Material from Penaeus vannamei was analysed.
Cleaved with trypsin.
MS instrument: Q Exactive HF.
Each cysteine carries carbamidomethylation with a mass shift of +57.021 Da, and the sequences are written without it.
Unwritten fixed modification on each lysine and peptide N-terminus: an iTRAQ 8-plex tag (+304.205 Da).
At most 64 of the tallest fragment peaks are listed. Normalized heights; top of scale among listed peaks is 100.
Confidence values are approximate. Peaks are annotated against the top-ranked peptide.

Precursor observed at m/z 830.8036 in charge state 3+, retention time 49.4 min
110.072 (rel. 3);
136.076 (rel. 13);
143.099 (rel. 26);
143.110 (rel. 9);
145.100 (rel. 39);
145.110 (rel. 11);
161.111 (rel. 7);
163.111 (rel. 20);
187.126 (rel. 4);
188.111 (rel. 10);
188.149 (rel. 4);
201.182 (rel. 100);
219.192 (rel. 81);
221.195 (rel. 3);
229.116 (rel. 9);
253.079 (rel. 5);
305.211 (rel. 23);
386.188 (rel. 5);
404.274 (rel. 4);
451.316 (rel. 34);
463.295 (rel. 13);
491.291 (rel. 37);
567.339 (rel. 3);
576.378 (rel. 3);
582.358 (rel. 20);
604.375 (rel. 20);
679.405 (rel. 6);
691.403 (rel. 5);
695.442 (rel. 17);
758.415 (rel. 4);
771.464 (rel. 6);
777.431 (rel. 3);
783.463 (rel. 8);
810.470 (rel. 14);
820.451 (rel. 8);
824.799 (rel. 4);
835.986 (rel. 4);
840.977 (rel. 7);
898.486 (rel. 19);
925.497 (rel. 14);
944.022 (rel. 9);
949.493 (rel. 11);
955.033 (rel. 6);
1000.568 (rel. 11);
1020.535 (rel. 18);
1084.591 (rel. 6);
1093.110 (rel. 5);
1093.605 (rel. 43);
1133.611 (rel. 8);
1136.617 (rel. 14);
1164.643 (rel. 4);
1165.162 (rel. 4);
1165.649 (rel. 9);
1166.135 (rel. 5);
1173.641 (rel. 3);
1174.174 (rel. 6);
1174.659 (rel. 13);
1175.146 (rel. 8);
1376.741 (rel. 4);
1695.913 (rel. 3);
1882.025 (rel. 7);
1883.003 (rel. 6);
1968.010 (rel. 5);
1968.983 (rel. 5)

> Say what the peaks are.
y1 +K (451.316) | y2 +M (582.358) | y3 +I (695.442) | y4 +D (810.470) | y5 +D (925.497) | y6^2 +K (679.405) | y8^2 +AL (771.464) | y9^2 +E (835.986) | y11^2 +SE (944.022) | y12^2 +L (1000.568) | b1 +W (491.291) | b2 +L (604.375) | b3 +S (691.403) | b4 +E (820.451) | b5 +E (949.493) | b6 +A (1020.535) | b7 +L (1133.611) | b8^2 +K (783.463) | b9^2 +D (840.977) | b10^2 +D (898.486) | b11^2 +I (955.033) | a1 (463.295) | a2 (576.378) | p-H2O^3 (824.799) | cleaved tag (305.211)

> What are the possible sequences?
{"WLSEEALKDDIMK": "confident, 99%"}

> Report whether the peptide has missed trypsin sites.
The missed-cleavage count is 1, with no cut after K8.